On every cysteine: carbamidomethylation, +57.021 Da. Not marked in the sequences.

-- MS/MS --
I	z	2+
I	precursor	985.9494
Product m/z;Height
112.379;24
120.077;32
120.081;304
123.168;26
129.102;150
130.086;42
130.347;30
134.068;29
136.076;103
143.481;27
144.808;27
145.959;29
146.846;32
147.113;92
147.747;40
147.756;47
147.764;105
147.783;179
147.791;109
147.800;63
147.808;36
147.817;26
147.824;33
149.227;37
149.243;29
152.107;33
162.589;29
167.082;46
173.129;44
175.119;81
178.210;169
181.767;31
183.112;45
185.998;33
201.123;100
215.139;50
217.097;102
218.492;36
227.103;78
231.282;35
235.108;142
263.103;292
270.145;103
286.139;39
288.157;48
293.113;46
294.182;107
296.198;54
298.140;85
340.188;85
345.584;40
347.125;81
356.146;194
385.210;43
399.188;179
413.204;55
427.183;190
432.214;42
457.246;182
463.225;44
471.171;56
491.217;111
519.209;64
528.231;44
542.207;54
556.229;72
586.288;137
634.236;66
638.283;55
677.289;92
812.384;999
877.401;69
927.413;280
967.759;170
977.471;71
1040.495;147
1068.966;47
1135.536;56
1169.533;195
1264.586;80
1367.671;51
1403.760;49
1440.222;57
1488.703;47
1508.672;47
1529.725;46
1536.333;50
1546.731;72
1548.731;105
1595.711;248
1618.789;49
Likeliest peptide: [Acetyl]-DISW[Oxidation]LEEIDPEEYFK (firm, 99%)
PTMs: acetylation on the N-terminus and oxidation on W4 | Elemental formula: C91H127N17O32 | Calculated monoisotopic mass: 1969.8833 Da | Error: +0.5 ppm | Share of listed intensity explained: 37% | Residues whose order the peaks leave open: D1-E6, P10-E11
Interpreted peaks: 120.081 immonium F; 129.102 y1-H2O; 130.086 y1-NH3; 136.076 immonium Y; 147.113 y1; 294.182 y2; 356.146 internal PEE; 457.246 y3; 471.171 internal DPEE; 519.209 internal PEEY; 586.288 y4; 812.384 y6; 927.413 y7; 1040.495 y8; 1169.533 y9

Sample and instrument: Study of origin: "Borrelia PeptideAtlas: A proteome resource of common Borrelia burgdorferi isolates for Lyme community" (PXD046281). The sample comes from Borreliella burgdorferi. Sample details: run type: fraction series; strain: B31-5A4; extract: total proteome, high pH reversed-phase fractionation; fraction: fraction 2.